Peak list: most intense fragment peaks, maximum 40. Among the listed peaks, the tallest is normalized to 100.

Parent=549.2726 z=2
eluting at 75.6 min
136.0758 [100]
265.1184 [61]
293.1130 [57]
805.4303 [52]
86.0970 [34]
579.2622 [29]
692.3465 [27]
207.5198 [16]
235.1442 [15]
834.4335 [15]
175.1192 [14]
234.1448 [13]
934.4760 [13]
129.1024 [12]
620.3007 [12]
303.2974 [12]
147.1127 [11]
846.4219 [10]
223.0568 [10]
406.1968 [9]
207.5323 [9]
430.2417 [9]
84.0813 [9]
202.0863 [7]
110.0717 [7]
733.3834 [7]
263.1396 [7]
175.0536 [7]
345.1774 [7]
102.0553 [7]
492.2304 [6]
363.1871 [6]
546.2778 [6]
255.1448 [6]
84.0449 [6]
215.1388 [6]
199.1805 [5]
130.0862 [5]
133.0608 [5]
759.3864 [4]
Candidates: {"YELLSEESK": "near certain"}
Chemical formula: C48H76N10O19
Intensity explained: 71%
Bonds covered: 8 of 8
Source protein: Bromodomain adjacent to zinc finger domain protein 1A (Baz1a, O88379)
Protein positions: 1017-1025
Order not fixed by the main ion series: none
Fragment matches:
136.0758 → immonium Y
265.1184 → a2
293.1130 → b2
805.4303 → y7
86.0970 → immonium L/I
579.2622 → y5
692.3465 → y6
234.1448 → y2
934.4760 → y8
129.1024 → y1-H2O
147.1127 → y1
406.1968 → b3
84.0813 → immonium K-NH3
345.1774 → y3-H2O
102.0553 → immonium E
492.2304 → y4
363.1871 → y3
84.0449 → immonium E-H2O
130.0862 → y1-NH3

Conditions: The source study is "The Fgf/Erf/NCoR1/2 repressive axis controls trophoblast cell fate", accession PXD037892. The analysed material came from Mus musculus. Proteolytic enzyme: trypsin. The technique used to fragment the peptides was HCD.